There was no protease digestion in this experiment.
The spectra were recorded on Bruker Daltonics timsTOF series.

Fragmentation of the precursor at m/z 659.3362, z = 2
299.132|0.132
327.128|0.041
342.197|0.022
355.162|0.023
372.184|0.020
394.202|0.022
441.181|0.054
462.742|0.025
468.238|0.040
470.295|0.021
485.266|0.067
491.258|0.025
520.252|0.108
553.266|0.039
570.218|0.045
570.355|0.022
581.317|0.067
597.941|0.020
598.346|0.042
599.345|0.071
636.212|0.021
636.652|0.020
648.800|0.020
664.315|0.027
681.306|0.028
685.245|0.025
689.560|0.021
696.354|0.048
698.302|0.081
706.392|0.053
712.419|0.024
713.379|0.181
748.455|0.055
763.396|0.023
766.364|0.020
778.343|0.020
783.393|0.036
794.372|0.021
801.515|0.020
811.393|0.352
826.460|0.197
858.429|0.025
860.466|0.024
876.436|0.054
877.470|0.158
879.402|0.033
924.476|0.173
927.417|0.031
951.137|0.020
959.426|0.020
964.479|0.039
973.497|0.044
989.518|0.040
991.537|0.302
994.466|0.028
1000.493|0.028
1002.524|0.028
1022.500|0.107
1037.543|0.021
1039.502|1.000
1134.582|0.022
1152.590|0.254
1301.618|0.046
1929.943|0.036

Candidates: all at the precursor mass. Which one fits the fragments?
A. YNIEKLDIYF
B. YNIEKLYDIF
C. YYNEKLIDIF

C

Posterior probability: 0.99
Annotated peaks: a2 299.132 | b2 327.128 | LID internal 342.197 | NEK internal 372.184 | y3 394.202 | b3 441.181 | b7++ 462.742 | KLID internal 470.295 | NEKL internal 485.266 | b8++ 520.252 | b4 570.218 | b5 698.302 | y6 748.455 | a6 783.393 | b6-NH3 794.372 | b6 811.393 | y7-NH3 860.466 | b7 924.476 | y8 991.537 | b8-NH3 1022.500 | b8 1039.502 | b9-H2O 1134.582 | b9 1152.590